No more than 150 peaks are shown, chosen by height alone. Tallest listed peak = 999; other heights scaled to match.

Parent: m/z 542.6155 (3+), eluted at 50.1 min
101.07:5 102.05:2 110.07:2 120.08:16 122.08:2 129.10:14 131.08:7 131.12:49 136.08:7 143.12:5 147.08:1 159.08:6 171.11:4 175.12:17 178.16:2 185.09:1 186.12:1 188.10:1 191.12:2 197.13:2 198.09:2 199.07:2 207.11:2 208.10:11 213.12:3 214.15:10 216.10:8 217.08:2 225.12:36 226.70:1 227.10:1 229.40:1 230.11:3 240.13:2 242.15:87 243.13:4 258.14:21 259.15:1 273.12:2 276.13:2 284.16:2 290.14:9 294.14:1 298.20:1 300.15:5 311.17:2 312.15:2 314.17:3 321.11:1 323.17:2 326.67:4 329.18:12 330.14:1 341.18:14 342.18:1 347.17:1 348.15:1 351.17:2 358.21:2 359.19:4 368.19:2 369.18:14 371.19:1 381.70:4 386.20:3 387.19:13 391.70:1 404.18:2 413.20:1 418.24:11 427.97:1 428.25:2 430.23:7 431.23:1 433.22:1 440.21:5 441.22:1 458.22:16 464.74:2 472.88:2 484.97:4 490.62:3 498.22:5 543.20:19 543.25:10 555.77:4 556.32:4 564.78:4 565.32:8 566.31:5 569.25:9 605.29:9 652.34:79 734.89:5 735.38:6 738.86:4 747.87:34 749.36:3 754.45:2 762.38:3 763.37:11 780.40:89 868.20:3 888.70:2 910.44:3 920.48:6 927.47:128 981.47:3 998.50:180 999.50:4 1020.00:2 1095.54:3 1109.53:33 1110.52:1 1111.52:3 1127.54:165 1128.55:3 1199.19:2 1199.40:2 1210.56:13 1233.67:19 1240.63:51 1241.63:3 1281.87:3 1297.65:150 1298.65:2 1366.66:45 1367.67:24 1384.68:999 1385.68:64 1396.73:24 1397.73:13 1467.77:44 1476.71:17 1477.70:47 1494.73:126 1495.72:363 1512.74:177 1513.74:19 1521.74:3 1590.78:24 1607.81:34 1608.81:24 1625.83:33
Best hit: IQSGLEAFQSFKDR - secure
Mods: none
Precursor mass error: +2.3 ppm
Explained intensity: 84%
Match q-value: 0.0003
Source protein: CD58 molecule (CD58, A0AAA9S547)
Position in protein: 145-158
Species: Bos taurus
Stretches of unproven order: S10-F11
Ions assigned: 175.12 (y1+ +R) | 290.14 (y2+ +D) | 418.24 (y3+ +K) | 652.34 (y5+ +SF) | 326.67 (y5++) | 780.40 (y6+ +Q) | 927.47 (y7+ +F) | 998.50 (y8+ +A) | 1127.54 (y9+ +E) | 1240.63 (y10+ +L) | 1297.65 (y11+ +G) | 433.22 (y11+++) | 1384.68 (y12+ +S) | 1512.74 (y13+ +Q) | 242.15 (b2+ +IQ) | 329.18 (b3+ +S) | 386.20 (b4+ +G) | 273.12 (y2-NH3+) | 762.38 (y6-H2O+) | 763.37 (y6-NH3+) | 381.70 (y6-H2O++) | 910.44 (y7-NH3+) | 981.47 (y8-NH3+) | 1109.53 (y9-H2O+) | 1366.66 (y12-H2O+) | 1494.73 (y13-H2O+) | 1495.72 (y13-NH3+) | 747.87 (y13-H2O++) | 225.12 (b2-NH3+) | 311.17 (b3-H2O+) | 312.15 (b3-NH3+) | 368.19 (b4-H2O+) | 369.18 (b4-NH3+) | 214.15 (a2+) | 358.21 (a4+) | 1625.83 (prec+) | 143.12 (int(GL-CO)) | 171.11 (int(GL)) | 188.10 (int(QS-CO)) | 198.09 (int(QS-H2O)) | 216.10 (int(QS)) | 240.13 (int(SGL-H2O)) | 243.13 (int(LE)) | 258.14 (int(SGL)) | 276.13 (int(FQ)) | 300.15 (int(GLE)) | 314.17 (int(LEA)) | 330.14 (int(EAF-H2O)) | 347.17 (int(AFQ)) | 348.15 (int(EAF)) | 371.19 (int(GLEA)) | 387.19 (int(SGLE)) | 101.07 (imm(Q)) | 102.05 (imm(E)) | 120.08 (imm(F)) | 259.15 (int(SGL) isotope) | 999.50 (y8+ isotope) | 1110.52 (y9-H2O+ isotope) | 1128.55 (y9+ isotope) | 1241.63 (y10+ isotope) | 1298.65 (y11+ isotope) | 1367.67 (y12-H2O+ isotope) | 1385.68 (y12+ isotope) | 1513.74 (y13+ isotope)

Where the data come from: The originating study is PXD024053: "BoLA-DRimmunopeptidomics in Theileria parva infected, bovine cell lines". This one is from Bos taurus. Digestion protocol: none (no protease).